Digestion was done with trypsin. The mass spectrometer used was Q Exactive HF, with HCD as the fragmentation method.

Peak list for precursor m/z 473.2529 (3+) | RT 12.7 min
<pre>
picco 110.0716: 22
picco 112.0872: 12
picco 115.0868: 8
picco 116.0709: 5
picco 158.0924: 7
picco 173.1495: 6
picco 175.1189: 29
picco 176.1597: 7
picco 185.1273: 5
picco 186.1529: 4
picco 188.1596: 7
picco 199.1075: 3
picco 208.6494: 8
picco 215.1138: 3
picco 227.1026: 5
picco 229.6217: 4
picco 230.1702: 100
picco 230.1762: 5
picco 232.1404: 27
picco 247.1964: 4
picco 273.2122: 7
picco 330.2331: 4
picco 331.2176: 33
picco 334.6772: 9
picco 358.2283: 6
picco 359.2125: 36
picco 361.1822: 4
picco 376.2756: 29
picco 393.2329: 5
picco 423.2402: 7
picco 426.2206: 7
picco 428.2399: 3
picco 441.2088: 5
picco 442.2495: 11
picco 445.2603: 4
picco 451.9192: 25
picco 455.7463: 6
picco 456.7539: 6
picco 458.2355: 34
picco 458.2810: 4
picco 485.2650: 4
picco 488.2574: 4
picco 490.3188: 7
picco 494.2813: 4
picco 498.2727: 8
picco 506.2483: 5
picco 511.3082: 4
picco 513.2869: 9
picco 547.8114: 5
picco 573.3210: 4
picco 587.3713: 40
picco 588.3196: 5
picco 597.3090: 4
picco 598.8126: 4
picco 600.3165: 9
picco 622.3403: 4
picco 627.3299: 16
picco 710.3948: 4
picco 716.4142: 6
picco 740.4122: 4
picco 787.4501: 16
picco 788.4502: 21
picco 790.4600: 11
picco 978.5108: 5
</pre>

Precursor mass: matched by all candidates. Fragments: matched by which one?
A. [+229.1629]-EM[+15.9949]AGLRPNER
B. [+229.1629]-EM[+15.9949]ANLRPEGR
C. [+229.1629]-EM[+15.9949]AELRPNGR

Answer: B
Matched b and y ions stand at 4 for A, 8 for B and 6 for C.

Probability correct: 99%
Labelled peaks: 175.1189 -> y1+; 232.1404 -> y2+; 361.1822 -> y3+; 458.2355 -> y4+; 229.6217 -> y4++; 456.7539 -> y8++; 359.2125 -> b1+; 506.2483 -> b2+; 158.0924 -> y1-NH3+; 215.1138 -> y2-NH3+; 441.2088 -> y4-NH3+; 597.3090 -> y5-NH3+; 710.3948 -> y6-NH3+; 442.2495 -> b2-CH4SO+; 513.2869 -> b3-CH4SO+; 627.3299 -> b4-CH4SO+; 740.4122 -> b5-CH4SO+; 331.2176 -> a1+; 451.9192 -> precursor-CH4SO+++; 112.0872 -> Imm-R-NH3; 230.1702 -> tag ion